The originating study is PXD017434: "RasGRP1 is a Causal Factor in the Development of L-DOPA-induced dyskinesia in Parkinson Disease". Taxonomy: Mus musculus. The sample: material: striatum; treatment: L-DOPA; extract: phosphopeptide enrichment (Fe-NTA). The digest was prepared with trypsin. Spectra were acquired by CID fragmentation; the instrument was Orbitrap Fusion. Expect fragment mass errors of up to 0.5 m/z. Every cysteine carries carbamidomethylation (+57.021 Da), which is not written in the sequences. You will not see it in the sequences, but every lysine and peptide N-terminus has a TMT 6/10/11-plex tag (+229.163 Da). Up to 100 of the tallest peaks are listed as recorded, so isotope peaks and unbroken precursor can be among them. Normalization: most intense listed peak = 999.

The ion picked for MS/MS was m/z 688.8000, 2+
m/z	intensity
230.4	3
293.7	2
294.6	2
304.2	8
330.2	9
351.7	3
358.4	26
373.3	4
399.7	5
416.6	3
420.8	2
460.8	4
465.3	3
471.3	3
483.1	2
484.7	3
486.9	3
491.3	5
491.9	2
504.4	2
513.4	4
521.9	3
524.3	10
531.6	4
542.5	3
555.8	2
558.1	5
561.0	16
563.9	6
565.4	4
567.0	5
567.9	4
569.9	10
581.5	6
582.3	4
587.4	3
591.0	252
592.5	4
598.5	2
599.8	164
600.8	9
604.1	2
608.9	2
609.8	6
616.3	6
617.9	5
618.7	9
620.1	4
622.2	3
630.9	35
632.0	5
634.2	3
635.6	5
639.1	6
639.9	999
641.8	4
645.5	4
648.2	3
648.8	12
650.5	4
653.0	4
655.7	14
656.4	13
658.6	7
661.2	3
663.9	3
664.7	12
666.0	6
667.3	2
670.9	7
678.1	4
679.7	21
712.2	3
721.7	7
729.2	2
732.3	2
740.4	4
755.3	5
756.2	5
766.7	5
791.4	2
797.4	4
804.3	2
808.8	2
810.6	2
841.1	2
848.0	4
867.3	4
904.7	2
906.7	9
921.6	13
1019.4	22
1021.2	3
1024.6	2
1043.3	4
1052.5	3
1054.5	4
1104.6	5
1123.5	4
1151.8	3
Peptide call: QPS(ph)RQS(ph)ER
Estimated probability: 60%
Not ruled out: anything else, probability 40%
Neutral mass: 1375.585 Da
Fragment assignments: 1019.4: y7+, 358.4: b1+, 639.9: p-H3PO4++, 679.7: p-H2O++